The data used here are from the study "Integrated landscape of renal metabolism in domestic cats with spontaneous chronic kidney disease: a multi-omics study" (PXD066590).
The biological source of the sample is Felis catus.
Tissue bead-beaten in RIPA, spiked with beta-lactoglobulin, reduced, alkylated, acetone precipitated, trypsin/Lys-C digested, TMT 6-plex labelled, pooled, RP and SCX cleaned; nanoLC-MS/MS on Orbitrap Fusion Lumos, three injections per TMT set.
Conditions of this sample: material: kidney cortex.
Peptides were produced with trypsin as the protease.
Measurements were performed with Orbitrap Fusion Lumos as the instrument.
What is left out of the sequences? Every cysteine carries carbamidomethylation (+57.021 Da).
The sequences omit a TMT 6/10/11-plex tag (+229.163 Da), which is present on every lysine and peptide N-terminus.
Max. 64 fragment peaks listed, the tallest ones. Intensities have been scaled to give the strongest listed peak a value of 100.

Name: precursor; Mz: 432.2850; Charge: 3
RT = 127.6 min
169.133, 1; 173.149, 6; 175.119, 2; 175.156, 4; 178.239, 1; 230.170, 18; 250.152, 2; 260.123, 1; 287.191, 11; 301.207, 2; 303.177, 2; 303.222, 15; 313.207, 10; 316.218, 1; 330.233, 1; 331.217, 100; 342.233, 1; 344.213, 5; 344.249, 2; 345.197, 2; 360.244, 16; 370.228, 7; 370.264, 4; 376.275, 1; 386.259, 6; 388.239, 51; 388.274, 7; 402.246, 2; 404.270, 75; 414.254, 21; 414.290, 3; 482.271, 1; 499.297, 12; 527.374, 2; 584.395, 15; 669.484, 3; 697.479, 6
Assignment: ALLGLVPVQR [very likely]
Mods: only the fixed ones
Explained intensity: 17%
Bond coverage: 9 of 9
Observed mass: 1293.833 Da
Residues the ladder does not order: none
Identified fragments: 175.119 [y1] | 230.170 [tag ion] | 250.152 [y4++] | 301.207 [b1] | 303.177 [y2] | 402.246 [y3] | 414.290 [b2] | 482.271 [y4-NH3] | 499.297 [y4] | 527.374 [b3] | 584.395 [b4] | 669.484 [a5] | 697.479 [b5]